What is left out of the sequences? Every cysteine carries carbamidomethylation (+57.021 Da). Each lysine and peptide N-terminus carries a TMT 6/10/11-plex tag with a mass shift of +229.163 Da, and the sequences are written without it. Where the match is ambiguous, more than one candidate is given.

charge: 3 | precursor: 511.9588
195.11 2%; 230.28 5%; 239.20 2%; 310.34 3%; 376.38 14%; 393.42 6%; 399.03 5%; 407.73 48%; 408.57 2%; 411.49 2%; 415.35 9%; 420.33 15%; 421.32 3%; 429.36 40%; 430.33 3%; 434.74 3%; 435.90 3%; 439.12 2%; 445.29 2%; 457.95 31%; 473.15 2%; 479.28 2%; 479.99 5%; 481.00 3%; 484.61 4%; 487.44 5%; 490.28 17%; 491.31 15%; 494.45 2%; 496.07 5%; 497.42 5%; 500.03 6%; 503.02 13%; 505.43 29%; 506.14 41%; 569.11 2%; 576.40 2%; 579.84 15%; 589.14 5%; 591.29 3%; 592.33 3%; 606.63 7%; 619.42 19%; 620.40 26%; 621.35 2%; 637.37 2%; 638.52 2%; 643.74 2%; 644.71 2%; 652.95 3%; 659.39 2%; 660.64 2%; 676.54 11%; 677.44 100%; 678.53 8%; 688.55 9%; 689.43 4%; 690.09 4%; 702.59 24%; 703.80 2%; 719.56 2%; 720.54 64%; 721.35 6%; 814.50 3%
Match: YIITHGDEK - 0.99
PTMs: only the fixed ones; Molecular formula: C64[13C]8H114N14[15N]2O20; Source protein: Myosin regulatory light chain 2, atrial isoform (Myl7, Q9QVP4); Position in protein: 165-173; Organism: Mus musculus; Neutral mass: 1532.855 Da; Peptide ends: one end was not made by the enzyme; Residues the ladder does not order: none
What each peak is:
195.11 2% n/a; 230.28 5% n/a; 239.20 2% n/a; 310.34 3% n/a; 376.38 14% y1; 393.42 6% b1; 399.03 5% n/a; 407.73 48% y5^2+; 408.57 2% n/a; 411.49 2% n/a; 415.35 9% n/a; 420.33 15% b5-H2O^2+; 421.32 3% n/a; 429.36 40% b5^2+; 430.33 3% n/a; 434.74 3% n/a; 435.90 3% n/a; 439.12 2% n/a; 445.29 2% n/a; 457.95 31% b6^2+; 473.15 2% n/a; 479.28 2% n/a; 479.99 5% n/a; 481.00 3% n/a; 484.61 4% n/a; 487.44 5% n/a; 490.28 17% n/a; 491.31 15% n/a; 494.45 2% n/a; 496.07 5% n/a; 497.42 5% n/a; 500.03 6% n/a; 503.02 13% n/a; 505.43 29% y2; 506.14 41% prec-H2O^3+; 569.11 2% n/a; 576.40 2% n/a; 579.84 15% b8^2+; 589.14 5% n/a; 591.29 3% n/a; 592.33 3% n/a; 606.63 7% n/a; 619.42 19% b3; 620.40 26% y3; 621.35 2% y3 13C; 637.37 2% n/a; 638.52 2% n/a; 643.74 2% n/a; 644.71 2% n/a; 652.95 3% n/a; 659.39 2% n/a; 660.64 2% n/a; 676.54 11% n/a; 677.44 100% y4; 678.53 8% y4 13C; 688.55 9% n/a; 689.43 4% n/a; 690.09 4% n/a; 702.59 24% b4-H2O; 703.80 2% n/a; 719.56 2% n/a; 720.54 64% b4; 721.35 6% b4 13C; 814.50 3% y5

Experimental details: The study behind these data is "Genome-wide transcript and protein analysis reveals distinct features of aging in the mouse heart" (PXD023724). The sample analysed here came from Mus musculus. Recorded for this sample: strain: Diversity Outbred; material: heart; mixed in run: 10 mice of ages 6, 12 and 18 months, both sexes. Proteolysis was carried out with trypsin. The mass spectrometer used was Orbitrap Fusion, with CID as the fragmentation method. Low-resolution MS/MS; allow 0.5 m/z on fragment masses.